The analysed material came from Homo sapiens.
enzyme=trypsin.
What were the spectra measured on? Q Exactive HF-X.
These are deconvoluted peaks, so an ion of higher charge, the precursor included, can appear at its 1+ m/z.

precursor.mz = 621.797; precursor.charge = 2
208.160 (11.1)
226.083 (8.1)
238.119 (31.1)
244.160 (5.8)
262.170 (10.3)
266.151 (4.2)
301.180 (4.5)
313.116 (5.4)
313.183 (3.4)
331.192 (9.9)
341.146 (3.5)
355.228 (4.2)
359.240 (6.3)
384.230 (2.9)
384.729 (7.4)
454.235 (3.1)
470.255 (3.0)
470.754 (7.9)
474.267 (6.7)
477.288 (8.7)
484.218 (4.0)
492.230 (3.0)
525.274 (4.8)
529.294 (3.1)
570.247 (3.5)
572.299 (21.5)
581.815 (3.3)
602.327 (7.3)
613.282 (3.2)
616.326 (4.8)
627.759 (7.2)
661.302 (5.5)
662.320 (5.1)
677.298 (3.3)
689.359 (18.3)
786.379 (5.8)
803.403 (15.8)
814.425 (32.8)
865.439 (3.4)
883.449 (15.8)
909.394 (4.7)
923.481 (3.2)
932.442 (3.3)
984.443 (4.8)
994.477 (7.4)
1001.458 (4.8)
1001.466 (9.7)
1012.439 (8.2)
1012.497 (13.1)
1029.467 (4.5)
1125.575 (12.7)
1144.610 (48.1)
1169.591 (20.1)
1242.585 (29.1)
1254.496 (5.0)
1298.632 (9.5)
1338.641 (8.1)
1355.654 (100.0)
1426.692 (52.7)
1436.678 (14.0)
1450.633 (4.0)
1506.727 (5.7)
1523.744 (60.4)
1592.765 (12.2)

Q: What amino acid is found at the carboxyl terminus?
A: K (lysine).

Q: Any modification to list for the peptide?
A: Yes - a SILAC label on K1, phosphorylation on S3 and a SILAC label on K11.

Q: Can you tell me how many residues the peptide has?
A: Length: 11 residues.

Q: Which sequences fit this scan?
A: K[Label:2H(4)]ES[Phospho]PTSSSFGK[Label:2H(4)]
Assignment confidence: firm

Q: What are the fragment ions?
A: 208.16 is y2; 244.16 is b2-H2O; 262.17 is b2; 331.19 is b3-H3PO4; 355.23 is y3; 529.29 is y5; 613.28 is prec-NH3++; 616.33 is y6; 814.43 is y8; 883.45 is y9-H3PO4; 994.48 is b10-H3PO4; 1012.50 is y10-H3PO4; 1242.59 is prec

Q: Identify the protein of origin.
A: Zinc finger protein 318 (ZNF318, Q5VUA4), residues 1265 to 1275.

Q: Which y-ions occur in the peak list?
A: y2, y3, y5, y6 and y8.